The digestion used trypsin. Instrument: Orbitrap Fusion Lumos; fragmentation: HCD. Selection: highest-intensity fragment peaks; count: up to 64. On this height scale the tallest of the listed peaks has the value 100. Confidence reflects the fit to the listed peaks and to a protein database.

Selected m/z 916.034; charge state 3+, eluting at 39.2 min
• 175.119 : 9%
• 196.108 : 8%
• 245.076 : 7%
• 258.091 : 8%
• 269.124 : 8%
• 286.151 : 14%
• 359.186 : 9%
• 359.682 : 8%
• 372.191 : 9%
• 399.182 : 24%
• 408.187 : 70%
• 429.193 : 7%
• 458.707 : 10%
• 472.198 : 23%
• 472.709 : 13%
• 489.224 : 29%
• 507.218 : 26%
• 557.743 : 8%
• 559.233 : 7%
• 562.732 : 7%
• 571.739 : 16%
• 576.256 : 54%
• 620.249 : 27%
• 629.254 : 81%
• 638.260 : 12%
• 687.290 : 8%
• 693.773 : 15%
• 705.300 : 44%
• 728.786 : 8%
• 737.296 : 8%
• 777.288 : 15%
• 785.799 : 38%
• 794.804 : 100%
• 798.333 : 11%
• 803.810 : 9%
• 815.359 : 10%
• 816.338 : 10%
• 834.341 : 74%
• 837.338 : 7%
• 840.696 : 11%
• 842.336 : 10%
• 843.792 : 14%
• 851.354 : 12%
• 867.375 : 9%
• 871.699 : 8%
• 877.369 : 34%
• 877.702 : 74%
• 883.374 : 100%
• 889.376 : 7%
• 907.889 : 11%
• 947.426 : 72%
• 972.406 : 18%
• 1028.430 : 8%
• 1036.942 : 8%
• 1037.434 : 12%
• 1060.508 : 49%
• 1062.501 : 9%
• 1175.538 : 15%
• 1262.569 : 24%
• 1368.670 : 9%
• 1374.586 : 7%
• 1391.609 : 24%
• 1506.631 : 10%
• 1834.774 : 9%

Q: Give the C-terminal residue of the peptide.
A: Arginine (R)

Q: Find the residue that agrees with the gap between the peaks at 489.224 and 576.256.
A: The residue matching the gap of 87.032 is serine (S), residue mass 87.032.

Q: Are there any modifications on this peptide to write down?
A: Yes. Modification list: phosphorylation on S8 and carbamidomethylation on C20.

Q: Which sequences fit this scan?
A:
1. EREREDES[+79.9663]EDESDILEESPC[+57.0215]GR (99%)

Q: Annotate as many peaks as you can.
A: y1 175.119, int ED 245.076, int PC[+57.0215] 258.091, b2-NH3 269.124, b2 286.151, b6-H2O++ 399.182, b6++ 408.187, y4-NH3 472.198, b7++ 472.709, y4 489.224, b8-H3PO4++ 507.218, y5-NH3 559.233, b9-H3PO4++ 571.739, y5 576.256, b10-H3PO4++ 629.254, y6-H2O 687.290, b11-H3PO4++ 693.773, y6 705.300, b12-H3PO4++ 737.296, b13-H3PO4++ 794.804, b6-NH3 798.333, b6 815.359, y7-H2O 816.338, y7 834.341, b13++ 843.792, b14-H3PO4++ 851.354, p-H3PO4+++ 883.374, b15-H3PO4++ 907.889, y8 947.426, b16-H3PO4++ 972.406, y9 1060.508, y10 1175.538, y11 1262.569, y12-NH3 1374.586, y12 1391.609, y13 1506.631

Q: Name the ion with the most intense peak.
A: Ion: b13-H3PO4++. m/z: 794.804. Corresponds to the first 13 residues (EREREDESEDESD), charge 2+ after loss of phosphoric acid.

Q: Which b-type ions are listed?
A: b2, b6, b7 and b13.

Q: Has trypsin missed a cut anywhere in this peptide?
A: Missed cleavage count: 2; located after R2 and R4.

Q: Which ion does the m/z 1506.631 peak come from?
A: You are looking at y13 at m/z 1506.631, which corresponds to the last 13 residues (DESDILEESPCGR), charge 1+.